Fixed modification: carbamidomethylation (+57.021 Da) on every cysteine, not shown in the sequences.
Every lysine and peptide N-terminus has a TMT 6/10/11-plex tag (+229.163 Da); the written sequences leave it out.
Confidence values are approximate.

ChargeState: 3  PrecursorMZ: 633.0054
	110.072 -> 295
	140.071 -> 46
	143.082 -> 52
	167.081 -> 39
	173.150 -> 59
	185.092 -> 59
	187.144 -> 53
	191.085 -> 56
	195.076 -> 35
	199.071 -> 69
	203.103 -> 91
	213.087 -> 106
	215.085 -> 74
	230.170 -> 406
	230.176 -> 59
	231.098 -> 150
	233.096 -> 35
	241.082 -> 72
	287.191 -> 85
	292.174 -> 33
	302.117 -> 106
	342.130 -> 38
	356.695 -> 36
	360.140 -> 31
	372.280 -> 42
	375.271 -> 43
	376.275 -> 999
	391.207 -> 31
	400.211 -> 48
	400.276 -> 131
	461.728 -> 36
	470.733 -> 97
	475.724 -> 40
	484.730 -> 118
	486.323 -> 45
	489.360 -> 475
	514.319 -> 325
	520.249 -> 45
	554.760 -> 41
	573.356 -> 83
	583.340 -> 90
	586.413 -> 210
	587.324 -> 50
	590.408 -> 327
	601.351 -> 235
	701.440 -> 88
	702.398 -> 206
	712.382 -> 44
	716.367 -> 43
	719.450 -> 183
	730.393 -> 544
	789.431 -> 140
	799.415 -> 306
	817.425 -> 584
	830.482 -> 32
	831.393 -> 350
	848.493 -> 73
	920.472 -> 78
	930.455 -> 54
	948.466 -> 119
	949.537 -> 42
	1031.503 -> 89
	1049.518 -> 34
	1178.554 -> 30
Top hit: GLNSESMTEETLK
Match probability: 99%
Close rivals: none
Modified residues: only the fixed ones; Formula: C74[13C]8H139N17[15N]2O29S; Mass error: +1.5 ppm; Share of listed intensity explained: 74%; Bond coverage: 12 of 12; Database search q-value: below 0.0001; Source protein: Carbamoyl-phosphate synthase [ammonia], mitochondrial (CPS1, P31327); Position in protein: 893-905; Species: Homo sapiens; Order taken from the database: none
Annotation:
mz,ion
376.275,y1
489.360,y2
590.408,y3
719.450,y4
848.493,y5
949.537,y6
287.191,b1
400.276,b2
514.319,b3
601.351,b4
730.393,b5
817.425,b6
948.466,b7
1049.518,b8
1178.554,b9
701.440,y4-H2O
830.482,y5-H2O
583.340,b4-H2O
712.382,b5-H2O
799.415,b6-H2O
930.455,b7-H2O
1031.503,b8-H2O
372.280,a2
486.323,a3
573.356,a4
702.398,a5
789.431,a6
920.472,a7
203.103,internal TE-CO
213.087,internal TE-H2O
215.085,internal MT-H2O
231.098,internal TE
233.096,internal MT
342.130,internal TEE-H2O
360.140,internal TEE
230.170,whole tag

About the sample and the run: Sample from Homo sapiens. Human cells were infected with SARS-CoV-2 and their proteome and translatome were profiled at 2, 6, 10 and 24 hours after infection. Samples were multiplexed with TMT labelling, with a bridge channel of control sample, and the pooled multiplex was fractionated by high-pH reversed-phase chromatography. Digestion of the proteins employed trypsin. Setup: Q Exactive HF, HCD.